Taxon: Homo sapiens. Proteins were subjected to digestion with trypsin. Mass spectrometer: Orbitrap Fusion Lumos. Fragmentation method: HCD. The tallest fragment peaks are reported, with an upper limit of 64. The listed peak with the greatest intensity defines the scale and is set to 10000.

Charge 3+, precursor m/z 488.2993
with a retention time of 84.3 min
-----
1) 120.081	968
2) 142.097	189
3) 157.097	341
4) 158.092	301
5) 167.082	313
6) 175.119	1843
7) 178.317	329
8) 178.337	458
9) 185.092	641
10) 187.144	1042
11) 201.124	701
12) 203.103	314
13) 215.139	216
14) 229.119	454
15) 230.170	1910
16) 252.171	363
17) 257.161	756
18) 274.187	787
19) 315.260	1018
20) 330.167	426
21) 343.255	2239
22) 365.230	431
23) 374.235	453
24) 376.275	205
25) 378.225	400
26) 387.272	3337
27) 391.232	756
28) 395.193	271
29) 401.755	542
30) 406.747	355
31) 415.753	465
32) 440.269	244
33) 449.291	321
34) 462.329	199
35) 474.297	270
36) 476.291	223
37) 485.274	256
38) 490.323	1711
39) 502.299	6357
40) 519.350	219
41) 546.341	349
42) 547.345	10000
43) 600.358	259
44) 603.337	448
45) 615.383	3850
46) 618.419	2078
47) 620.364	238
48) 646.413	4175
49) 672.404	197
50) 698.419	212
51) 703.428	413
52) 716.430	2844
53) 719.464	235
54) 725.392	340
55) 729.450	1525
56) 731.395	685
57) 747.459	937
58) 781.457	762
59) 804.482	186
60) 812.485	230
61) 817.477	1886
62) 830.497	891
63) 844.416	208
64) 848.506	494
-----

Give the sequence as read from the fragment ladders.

The neutral mass is 1461.876 Da for the 3+ precursor at m/z 488.2993.

y series, C-terminal end first, starting from the mass of water plus a proton (19.018):
y1 175.119: +156.101 = R
y2 274.187: +99.068 = V
y3 387.272: +113.085 = L/I
y4 502.299: +115.027 = D
y5 615.383: +113.084 = L/I
y6 716.430: +101.047 = T
y7 817.477: +101.047 = T
Interval from the last y ion to the full peptide (MH+): 645.41 = unidentified residues

b-ion ladder, read starting at the N-terminus, from a single proton (1.007):
b1 343.255: +342.248 = L/I with the terminal +229.16
b2 490.323: +147.068 = F
b3 547.345: +57.022 = G
b4 646.413: +99.068 = V
b5 747.459: +101.046 = T
b6 848.506: +101.047 = T

Sequence matched: [+229.1629]-IFGVTTLDIVR (theoretical mass 1461.876 Da). The masses do not tell L from I, so that choice is not read from the ladders.

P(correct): 99%
Ion assignments:
imm(F): 120.08
int. GV: 157.10
y1-NH3: 158.09
y1: 175.12
int. TT-H2O: 185.09
int. TL-CO: 187.14
int. VT: 201.12
int. TT: 203.10
int. TL: 215.14
int. LD: 229.12
cleaved tag: 230.17
y2-NH3: 257.16
y2: 274.19
a1: 315.26
int. TLD: 330.17
b1: 343.26
y3: 387.27
a2: 462.33
y4-NH3: 485.27
b2: 490.32
y4: 502.30
a3: 519.35
b3: 547.35
y5: 615.38
a4: 618.42
b4: 646.41
y6-H2O: 698.42
y6: 716.43
a5: 719.46
b5-H2O: 729.45
b5: 747.46
y7: 817.48
b6-H2O: 830.50
b6: 848.51